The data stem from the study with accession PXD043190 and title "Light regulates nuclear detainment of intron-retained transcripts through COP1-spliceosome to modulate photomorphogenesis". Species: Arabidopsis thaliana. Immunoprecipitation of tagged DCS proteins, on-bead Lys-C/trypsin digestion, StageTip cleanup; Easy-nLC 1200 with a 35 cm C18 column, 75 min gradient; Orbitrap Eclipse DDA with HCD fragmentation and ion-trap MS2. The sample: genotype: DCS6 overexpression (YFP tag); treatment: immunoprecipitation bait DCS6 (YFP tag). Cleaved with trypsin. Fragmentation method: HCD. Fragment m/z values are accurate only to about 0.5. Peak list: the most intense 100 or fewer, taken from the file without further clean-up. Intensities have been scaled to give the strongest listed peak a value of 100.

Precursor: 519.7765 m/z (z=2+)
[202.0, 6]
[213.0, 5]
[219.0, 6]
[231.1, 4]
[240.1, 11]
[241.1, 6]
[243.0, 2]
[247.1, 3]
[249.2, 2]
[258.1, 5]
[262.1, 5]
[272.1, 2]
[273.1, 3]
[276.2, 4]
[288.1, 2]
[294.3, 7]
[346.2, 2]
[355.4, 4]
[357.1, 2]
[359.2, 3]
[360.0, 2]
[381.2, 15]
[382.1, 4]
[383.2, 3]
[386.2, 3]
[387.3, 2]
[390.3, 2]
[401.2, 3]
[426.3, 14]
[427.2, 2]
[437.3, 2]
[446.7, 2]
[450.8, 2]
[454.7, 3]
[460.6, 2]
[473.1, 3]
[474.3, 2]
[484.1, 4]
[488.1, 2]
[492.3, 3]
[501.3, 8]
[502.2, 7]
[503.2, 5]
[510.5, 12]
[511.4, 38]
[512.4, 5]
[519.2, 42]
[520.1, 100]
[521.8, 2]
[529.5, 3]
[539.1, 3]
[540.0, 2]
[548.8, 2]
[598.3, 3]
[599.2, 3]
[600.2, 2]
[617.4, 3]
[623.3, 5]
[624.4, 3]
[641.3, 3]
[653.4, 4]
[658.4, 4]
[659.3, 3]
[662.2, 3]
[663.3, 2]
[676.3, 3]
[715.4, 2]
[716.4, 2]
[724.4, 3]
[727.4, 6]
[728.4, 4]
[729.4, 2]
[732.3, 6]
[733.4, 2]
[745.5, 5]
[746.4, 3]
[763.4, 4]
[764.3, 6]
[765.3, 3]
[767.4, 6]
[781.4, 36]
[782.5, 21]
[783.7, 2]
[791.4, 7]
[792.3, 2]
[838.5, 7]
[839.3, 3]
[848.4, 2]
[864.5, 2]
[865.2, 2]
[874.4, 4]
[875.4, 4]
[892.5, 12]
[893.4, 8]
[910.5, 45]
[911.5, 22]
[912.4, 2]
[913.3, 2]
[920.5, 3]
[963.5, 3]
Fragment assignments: {"294.3": "y2", "381.2": "y3", "623.3": "y5", "724.4": "y6", "781.4": "y7", "910.5": "y8", "258.1": "b2", "529.5": "b5", "658.4": "b6", "745.5": "b7", "892.5": "b8", "276.2": "y2-H2O", "492.3": "y4-H2O", "763.4": "y7-H2O", "240.1": "b2-H2O", "727.4": "b7-H2O", "874.4": "b8-H2O", "501.3": "a5", "382.1": "y3 isotope", "746.4": "b7 isotope", "782.5": "y7 isotope", "911.5": "y8 isotope"}
Matches:
- KEGTIESFK [0.99]
Share of listed intensity explained: 34%
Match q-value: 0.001
Protein: Metallo-hydrolase/oxidoreductase superfamily protein (T3M22.5, Q9C535)
Position in protein: 312-320
Order not shown by the fragments: none